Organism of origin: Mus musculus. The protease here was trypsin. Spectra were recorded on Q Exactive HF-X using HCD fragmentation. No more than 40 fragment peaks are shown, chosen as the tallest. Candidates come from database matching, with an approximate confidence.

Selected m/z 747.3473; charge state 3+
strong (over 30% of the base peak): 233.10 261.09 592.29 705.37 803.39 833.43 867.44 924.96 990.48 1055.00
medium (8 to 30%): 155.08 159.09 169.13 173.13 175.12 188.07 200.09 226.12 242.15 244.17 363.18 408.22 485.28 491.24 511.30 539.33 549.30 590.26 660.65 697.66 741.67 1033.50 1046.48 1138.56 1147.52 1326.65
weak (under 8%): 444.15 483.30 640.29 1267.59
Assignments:
y1+: 175.12
y3+: 363.18
y4+: 491.24
y5+: 592.29
y6+: 705.37
y7+: 833.43
y9+: 1033.50
y13++: 803.39
y14++: 867.44
y15++: 924.96
y16++: 990.48
y16+++: 660.65
y17++: 1055.00
b2+: 261.09
y7-H2O++: 408.22
y17-NH3++: 1046.48
a2+: 233.10
parent-NH3+++: 741.67
imm(W): 159.09
Assignment: MEMDKTREWAEQLTQMGR, probability 0.99
Share of listed intensity explained: 76%
Cleavages seen: 12 of 17
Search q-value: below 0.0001
Protein's organism: Mus musculus
Measured neutral mass: 2239.020 Da
Residues the ladder does not order: T6-W9, A10-E11, M16-G17